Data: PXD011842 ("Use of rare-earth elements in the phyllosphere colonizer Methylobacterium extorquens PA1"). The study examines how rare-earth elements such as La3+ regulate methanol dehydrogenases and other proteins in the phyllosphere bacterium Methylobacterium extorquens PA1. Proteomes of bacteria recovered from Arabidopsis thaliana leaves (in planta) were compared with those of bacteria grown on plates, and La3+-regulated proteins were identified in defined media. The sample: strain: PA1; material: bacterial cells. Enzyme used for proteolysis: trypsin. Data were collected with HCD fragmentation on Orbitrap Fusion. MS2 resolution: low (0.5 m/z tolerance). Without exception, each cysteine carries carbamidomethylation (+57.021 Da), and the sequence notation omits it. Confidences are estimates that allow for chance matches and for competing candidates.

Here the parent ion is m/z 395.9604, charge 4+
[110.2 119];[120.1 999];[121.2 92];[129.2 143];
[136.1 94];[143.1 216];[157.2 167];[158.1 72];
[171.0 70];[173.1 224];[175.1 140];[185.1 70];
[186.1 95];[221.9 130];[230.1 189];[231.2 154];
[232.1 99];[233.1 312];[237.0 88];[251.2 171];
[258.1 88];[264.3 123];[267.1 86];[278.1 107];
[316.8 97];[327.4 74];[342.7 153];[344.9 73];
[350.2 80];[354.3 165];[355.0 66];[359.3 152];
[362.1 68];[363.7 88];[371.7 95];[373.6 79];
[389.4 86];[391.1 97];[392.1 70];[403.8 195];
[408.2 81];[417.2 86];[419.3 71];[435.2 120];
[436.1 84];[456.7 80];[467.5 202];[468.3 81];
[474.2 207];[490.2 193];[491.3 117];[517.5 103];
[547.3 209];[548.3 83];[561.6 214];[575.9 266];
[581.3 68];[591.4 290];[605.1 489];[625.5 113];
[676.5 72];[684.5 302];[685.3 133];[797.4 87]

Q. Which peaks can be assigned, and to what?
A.
110.2: imm H
120.1: imm F
175.1: y1+
233.1: a2+
391.1: y3+
490.2: y4+
547.3: y5+
548.3: y5+ isotope
575.9: y10++
625.5: y11++
684.5: y6+
685.3: y6+ isotope
797.4: y7+

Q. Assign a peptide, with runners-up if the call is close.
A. FIAVSEHLHGVSER - 99%

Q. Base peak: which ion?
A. m/z 120.1, ion imm F, the immonium ion of phenylalanine.

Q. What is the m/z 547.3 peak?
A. For m/z 547.3, the assignment is y5+: the last 5 residues (GVSER), charge 1+.